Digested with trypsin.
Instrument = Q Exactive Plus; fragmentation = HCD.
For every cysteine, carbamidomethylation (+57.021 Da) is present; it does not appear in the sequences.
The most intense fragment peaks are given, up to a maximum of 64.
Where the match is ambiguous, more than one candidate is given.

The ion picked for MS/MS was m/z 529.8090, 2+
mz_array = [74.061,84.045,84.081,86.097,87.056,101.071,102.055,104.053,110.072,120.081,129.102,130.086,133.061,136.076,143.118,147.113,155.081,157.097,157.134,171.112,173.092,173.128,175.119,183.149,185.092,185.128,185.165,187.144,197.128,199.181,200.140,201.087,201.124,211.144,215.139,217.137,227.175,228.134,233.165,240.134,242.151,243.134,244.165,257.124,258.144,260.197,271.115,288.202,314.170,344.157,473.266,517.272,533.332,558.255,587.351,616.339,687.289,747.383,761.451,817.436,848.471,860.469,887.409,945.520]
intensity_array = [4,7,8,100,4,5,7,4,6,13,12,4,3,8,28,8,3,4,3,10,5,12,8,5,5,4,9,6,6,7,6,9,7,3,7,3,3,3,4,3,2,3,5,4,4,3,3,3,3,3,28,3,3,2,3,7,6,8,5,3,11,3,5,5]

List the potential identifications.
{"IPSDITATIK": "almost certain"}

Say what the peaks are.
m/z 74.061: Imm-T
m/z 84.081: Imm-K-NH3
m/z 86.097: Imm-L/I
m/z 129.102: y1-H2O
m/z 130.086: y1-NH3
m/z 147.113: y1
m/z 183.149: a2
m/z 211.144: b2
m/z 260.197: y2
m/z 473.266: y9^2
m/z 533.332: y5
m/z 848.471: y8
m/z 945.520: y9